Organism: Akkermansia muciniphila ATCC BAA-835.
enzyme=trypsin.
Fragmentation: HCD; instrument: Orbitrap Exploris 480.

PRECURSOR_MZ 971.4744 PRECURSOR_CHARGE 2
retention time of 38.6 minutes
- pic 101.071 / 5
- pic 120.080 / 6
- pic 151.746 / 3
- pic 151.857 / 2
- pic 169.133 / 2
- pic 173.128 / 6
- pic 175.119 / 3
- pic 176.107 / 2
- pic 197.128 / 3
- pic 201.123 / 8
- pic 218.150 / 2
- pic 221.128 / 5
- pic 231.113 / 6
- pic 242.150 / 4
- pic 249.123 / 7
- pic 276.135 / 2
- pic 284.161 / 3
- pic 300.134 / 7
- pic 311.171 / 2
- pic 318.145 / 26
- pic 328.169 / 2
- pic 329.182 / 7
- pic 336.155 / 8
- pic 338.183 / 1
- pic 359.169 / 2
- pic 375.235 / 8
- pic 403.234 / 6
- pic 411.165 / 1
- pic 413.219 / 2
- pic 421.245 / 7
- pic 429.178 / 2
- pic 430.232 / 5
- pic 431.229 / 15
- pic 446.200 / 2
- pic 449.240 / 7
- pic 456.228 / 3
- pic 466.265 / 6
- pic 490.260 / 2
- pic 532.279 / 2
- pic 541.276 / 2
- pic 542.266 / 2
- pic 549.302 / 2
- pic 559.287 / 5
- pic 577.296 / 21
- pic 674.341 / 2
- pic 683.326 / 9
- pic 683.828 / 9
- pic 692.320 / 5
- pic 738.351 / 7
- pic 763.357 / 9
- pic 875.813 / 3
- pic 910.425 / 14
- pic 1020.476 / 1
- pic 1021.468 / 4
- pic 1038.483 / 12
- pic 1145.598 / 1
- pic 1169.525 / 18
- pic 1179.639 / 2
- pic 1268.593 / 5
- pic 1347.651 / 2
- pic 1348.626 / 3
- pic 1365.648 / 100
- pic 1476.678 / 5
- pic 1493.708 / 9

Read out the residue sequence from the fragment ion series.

At charge 2+, a precursor m/z of 971.4744 gives a neutral mass of 1940.934 Da.

Reading the y ions from the C-terminus, with water plus a proton (19.018) as the start:
y1 175.119: +156.101 = R
y3 375.235: +200.116 = tentatively L/I + S, or T + V, order unknown
y4 490.260: +115.025 = D
y6 692.320: +202.060 = tentatively A + M, or C + V, or D + S, order unknown
y7 763.357: +71.037 = A
y8 910.425: +147.068 = F
y9 1038.483: +128.058 = Q
y10 1169.525: +131.042 = M
y11 1268.593: +99.068 = V
y13 1493.708: +225.115 = tentatively P + Q, order unknown
Whole peptide (MH+) minus the last y ion: 448.23 = an open gap

Stepping through the b ions from the N-terminus, beginning from a proton (1.007):
b2 249.123: +248.116 = tentatively F + T, order unknown
b3 336.155: +87.032 = S
b4 449.240: +113.085 = L/I
b5 577.296: +128.056 = Q
b? 1365.648: +788.352 = an open gap

Given the precursor mass, the b ion at 577.296 and the y ion at 1268.593 break bonds that are 97.06 apart: P
Given the precursor mass, the b ion at 1365.648 and the y ion at 692.320 break bonds that are 115.02 apart: D
Given the precursor mass, the b ion at 1365.648 and the y ion at 490.260 break bonds that are 87.04 apart: S

Sequence with mass gaps: {248.116}SLQPVMQFADSD{200.116}R. I and L are not distinguished.

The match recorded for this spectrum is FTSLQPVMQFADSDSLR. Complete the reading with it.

248.116 Da is FT, whose residues add up to 248.116.
200.116 Da is SL, whose residues add up to 200.116.
Whole peptide: calculated 1940.930 Da, measured 1940.934.

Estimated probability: 99%
Peak assignments: 101.071 is imm. Q, 120.080 is imm. F, 169.133 is internal PV-28, 173.128 is internal SL-28, 175.119 is y1, 197.128 is internal PV, 201.123 is internal SL, 221.128 is a2, 231.113 is b2-18, 242.150 is internal LQ, 249.123 is b2, 276.135 is internal QF, 311.171 is internal SLQ-18, 318.145 is b3-18, 328.169 is internal PVM, 329.182 is internal SLQ, 336.155 is b3, 375.235 is y3, 421.245 is a4, 430.232 is internal TSLQ, 431.229 is b4-18, 449.240 is b4, 456.228 is internal QPVM, 490.260 is y4, 549.302 is a5, 559.287 is b5-18, 577.296 is b5, 683.326 is y12^2, 683.828 is y12^2+i, 692.320 is y6, 738.351 is y13-18^2, 763.357 is y7, 910.425 is y8, 1020.476 is y9-18, 1038.483 is y9, 1169.525 is y10, 1268.593 is y11, 1348.626 is b12-17, 1365.648 is b12, 1476.678 is y13-17, 1493.708 is y13